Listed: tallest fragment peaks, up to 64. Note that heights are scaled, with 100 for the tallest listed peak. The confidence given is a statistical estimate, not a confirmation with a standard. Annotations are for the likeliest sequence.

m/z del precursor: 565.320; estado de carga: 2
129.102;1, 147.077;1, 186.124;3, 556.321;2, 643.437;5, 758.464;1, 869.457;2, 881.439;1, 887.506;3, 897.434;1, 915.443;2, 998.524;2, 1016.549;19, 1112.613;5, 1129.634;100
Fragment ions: 643.44 y5; 758.46 y6; 887.51 y7; 1016.55 y8; 1129.63 parent
Peptide: IEEDKARRI
Confidence in the match: 99%
Modified residues: none
Monoisotopic mass: 1128.6251 Da
Share of listed intensity explained: 87%
Backbone bonds with an ion: 4 of 8
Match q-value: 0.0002
Taxon: Homo sapiens
Neutral mass: 1128.625 Da

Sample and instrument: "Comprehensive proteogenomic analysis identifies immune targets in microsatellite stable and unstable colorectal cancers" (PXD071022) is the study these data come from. Sample from Homo sapiens. The sample: material: primary tumor tissue (large intestine); clinical group: mucinous adenocarcinoma; extract: HLA class I peptides (W6/32 immunoprecipitation). Proteolytic digestion was not part of the sample preparation. Acquired on Orbitrap Ascend.